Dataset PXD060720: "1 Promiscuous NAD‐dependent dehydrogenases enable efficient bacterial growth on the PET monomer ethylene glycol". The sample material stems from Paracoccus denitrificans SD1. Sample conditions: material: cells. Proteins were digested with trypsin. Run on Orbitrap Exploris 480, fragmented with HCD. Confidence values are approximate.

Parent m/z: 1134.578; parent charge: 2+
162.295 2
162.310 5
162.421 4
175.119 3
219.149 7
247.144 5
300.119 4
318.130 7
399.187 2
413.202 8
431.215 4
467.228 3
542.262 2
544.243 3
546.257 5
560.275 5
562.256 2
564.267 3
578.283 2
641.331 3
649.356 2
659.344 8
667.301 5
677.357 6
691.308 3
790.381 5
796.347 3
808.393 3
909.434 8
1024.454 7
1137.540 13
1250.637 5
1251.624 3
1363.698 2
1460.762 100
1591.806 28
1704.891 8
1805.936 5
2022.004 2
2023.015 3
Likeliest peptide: FVSETLMPLILDLEAEYER, 99%
Mods: none
Calculated mass: 2267.1395 Da
Share of listed intensity explained: 87%
Backbone bonds with an ion: 14 of 18
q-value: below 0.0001
Protein: Tryptophan synthase beta chain (trpB, A1B8L3)
Location: 26-44
Species: Paracoccus denitrificans
Observed mass: 2267.141 Da
Order not shown by the fragments: F1-V2, S3-E4, A15-E16, Y17-E18
Identified fragments: 1460.762 is y12 | 1591.806 is y13 | 1137.540 is y9 | 909.434 is y7 | 1704.891 is y14 | 659.344 is b6-18 | 1024.454 is y8 | 219.149 is a2 | 318.130 is internal-SET | 677.357 is b6 | 560.275 is y9-18(2+) | 1250.637 is y10 | 667.301 is y5 | 1805.936 is y15 | 546.257 is b5-18 | 247.144 is b2 | 790.381 is b7-18 | 300.119 is internal-SET-18 | 431.215 is internal-SETL | 467.228 is y3 | 796.347 is y6 | 564.267 is b5 | 175.119 is y1 | 808.393 is b7 | 2023.015 is y17+i | 649.356 is a6 | 2022.004 is y17 | 1363.698 is y11